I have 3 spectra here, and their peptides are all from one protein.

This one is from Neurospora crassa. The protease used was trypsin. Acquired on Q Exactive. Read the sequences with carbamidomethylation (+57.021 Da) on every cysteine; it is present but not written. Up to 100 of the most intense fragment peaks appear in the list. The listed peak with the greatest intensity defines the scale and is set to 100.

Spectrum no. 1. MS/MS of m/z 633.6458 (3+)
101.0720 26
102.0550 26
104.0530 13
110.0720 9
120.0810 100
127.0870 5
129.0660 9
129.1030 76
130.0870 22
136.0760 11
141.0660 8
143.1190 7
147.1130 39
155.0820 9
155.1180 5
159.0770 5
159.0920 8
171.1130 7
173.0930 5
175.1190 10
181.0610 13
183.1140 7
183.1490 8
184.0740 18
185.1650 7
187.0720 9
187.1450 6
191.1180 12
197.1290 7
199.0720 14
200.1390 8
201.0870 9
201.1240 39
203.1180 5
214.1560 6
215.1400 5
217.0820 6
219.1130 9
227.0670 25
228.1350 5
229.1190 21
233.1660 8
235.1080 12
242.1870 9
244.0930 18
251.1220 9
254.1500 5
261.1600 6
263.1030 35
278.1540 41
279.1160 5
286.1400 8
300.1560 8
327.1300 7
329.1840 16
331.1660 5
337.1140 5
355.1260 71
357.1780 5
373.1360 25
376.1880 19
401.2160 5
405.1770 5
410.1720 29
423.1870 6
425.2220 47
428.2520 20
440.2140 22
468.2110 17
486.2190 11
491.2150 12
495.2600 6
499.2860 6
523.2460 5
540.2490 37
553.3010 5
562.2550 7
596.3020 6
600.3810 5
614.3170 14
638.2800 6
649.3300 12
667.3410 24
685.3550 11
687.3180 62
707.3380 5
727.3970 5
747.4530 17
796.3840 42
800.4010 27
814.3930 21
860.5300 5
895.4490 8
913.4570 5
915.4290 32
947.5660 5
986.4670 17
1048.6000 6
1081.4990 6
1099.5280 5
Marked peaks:
| m/z | ion |
|---|---|
| 101.0720 | immonium Q |
| 102.0550 | a(1) |
| 104.0530 | immonium M |
| 120.0810 | immonium F |
| 129.1030 | y(1)-H2O |
| 130.0870 | y(1)-NH3 |
| 143.1190 | internal VA-CO |
| 147.1130 | y(1) |
| 159.0770 | internal AD-CO |
| 171.1130 | internal VA |
| 173.0930 | internal AE-CO |
| 187.0720 | internal AD |
| 200.1390 | internal KA |
| 201.0870 | internal AE |
| 201.1240 | internal EV-CO |
| 217.0820 | a(2) |
| 227.0670 | b(2)-H2O |
| 229.1190 | internal EV |
| 233.1660 | internal LF-CO |
| 235.1080 | internal FD-CO |
| 242.1870 | internal IK |
| 244.0930 | internal DQ |
| 251.1220 | internal FM-CO |
| 261.1600 | internal LF |
| 263.1030 | internal FD |
| 278.1540 | y(2) |
| 279.1160 | internal FM |
| 286.1400 | internal VAD |
| 300.1560 | internal AEV |
| 329.1840 | internal KAE |
| 355.1260 | b(3)-H2O |
| 357.1780 | internal DQI |
| 373.1360 | b(3) |
| 376.1880 | internal DLF |
| 410.1720 | internal FDF |
| 425.2220 | y(3) |
| 428.2520 | internal KAEV |
| 468.2110 | b(4)-H2O |
| 486.2190 | b(4) |
| 491.2150 | internal DLFD |
| 540.2490 | y(4) |
| 596.3020 | b(5)-H2O |
| 614.3170 | b(5) |
| 667.3410 | b(6)-H2O |
| 685.3550 | b(6) |
| 687.3180 | y(5) |
| 796.3840 | b(7)-H2O |
| 800.4010 | y(6) |
| 814.3930 | b(7) |
| 895.4490 | b(8)-H2O |
| 913.4570 | b(8) |
| 915.4290 | y(7) |
| 986.4670 | y(8) |
| 1099.5280 | b(10) |
Peptide: EDQIKAEVADLFDFMK 99%

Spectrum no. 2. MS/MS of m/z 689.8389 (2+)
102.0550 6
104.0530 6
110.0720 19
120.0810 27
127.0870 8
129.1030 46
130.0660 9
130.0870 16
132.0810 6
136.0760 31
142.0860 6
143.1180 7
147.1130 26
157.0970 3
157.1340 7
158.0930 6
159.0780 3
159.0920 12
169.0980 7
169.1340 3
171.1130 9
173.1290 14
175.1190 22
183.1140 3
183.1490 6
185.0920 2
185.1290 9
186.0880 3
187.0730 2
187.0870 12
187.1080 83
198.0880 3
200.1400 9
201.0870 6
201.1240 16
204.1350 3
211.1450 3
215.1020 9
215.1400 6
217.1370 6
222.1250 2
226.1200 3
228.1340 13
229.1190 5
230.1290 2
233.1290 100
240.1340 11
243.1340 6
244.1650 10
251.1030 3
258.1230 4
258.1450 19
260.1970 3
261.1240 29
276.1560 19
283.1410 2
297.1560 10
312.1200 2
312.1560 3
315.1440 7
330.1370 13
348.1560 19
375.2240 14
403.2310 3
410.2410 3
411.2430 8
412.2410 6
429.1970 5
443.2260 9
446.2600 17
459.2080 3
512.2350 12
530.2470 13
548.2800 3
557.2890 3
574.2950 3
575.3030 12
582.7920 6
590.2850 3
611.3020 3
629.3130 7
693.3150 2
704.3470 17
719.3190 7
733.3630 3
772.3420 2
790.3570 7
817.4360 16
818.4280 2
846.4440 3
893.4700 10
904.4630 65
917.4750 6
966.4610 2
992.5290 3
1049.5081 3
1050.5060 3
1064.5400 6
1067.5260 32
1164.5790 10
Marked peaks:
| m/z | ion |
|---|---|
| 102.0550 | immonium E |
| 129.1030 | y(1)-H2O |
| 130.0870 | y(1)-NH3 |
| 136.0760 | immonium Y |
| 147.1130 | y(1) |
| 187.1080 | a(2) |
| 215.1020 | b(2) |
| 258.1450 | y(2)-H2O |
| 276.1560 | y(2) |
| 312.1560 | b(3) |
| 348.1560 | internal PYS |
| 375.2240 | y(3) |
| 429.1970 | internal EEAV |
| 446.2600 | y(4) |
| 459.2080 | internal SLEE |
| 557.2890 | y(5)-H2O |
| 575.3030 | y(5) |
| 582.7920 | y(10)^2 |
| 590.2850 | internal PYSLE |
| 704.3470 | y(6) |
| 817.4360 | y(7) |
| 904.4630 | y(8) |
| 1049.5081 | y(9)-H2O |
| 1050.5060 | y(9)-NH3 |
| 1067.5260 | y(9) |
| 1164.5790 | y(10) |
Peptide: DVPYSLEEAVEK 99%

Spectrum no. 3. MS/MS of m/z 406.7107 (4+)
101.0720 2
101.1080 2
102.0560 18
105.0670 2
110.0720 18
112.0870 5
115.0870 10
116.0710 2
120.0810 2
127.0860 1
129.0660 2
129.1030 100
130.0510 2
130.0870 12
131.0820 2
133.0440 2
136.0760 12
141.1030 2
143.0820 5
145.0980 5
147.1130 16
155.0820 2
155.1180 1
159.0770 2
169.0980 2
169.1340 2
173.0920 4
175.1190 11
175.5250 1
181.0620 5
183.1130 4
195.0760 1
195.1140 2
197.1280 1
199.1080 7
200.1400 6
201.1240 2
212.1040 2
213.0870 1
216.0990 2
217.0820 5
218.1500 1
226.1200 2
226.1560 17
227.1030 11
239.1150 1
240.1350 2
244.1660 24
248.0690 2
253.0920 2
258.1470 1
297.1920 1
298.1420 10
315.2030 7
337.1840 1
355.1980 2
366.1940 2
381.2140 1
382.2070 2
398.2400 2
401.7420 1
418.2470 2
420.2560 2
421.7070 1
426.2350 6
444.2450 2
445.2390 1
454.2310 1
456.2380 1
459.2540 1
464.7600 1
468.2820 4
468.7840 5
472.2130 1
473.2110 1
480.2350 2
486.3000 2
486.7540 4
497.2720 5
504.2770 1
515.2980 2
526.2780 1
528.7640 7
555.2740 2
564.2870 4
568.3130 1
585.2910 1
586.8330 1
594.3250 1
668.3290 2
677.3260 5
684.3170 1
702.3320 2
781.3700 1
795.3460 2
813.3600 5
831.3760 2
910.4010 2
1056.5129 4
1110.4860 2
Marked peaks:
| m/z | ion |
|---|---|
| 101.1080 | immonium K |
| 102.0560 | immonium E |
| 115.0870 | a(2) |
| 127.0860 | b(3)-H2O^2 |
| 129.1030 | y(1)-H2O |
| 130.0870 | y(1)-NH3 |
| 143.0820 | b(2) |
| 147.1130 | y(1) |
| 226.1560 | y(2)-H2O |
| 240.1350 | b(5)-H2O^2 |
| 244.1660 | y(2) |
| 297.1920 | y(3)-H2O |
| 298.1420 | internal PEA |
| 315.2030 | y(3) |
| 355.1980 | internal KPE |
| 426.2350 | y(4)-H2O |
| 444.2450 | y(4) |
| 480.2350 | y(8)^2 |
| 497.2720 | b(5) |
| 526.2780 | b(10)^2 |
| 528.7640 | y(9)^2 |
| 555.2740 | y(5)-H2O |
| 564.2870 | y(10)^2 |
| 568.3130 | b(6) |
| 668.3290 | y(12)-H2O^2 |
| 677.3260 | y(12)^2 |
| 684.3170 | y(6)-H2O |
| 702.3320 | y(6) |
| 813.3600 | y(7)-H2O |
| 831.3760 | y(7) |
| 1056.5129 | y(9) |
Peptide: AAKPEAPKEEEEAPK 99%

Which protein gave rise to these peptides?
threonine--tRNA ligase (NCU02380, V5IKE8).

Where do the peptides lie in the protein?
EDQIKAEVADLFDFMK (468-483), AAKPEAPKEEEEAPK (596-610), DVPYSLEEAVEK (746-757).

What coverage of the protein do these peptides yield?
43 of the 788 residues, or 5%.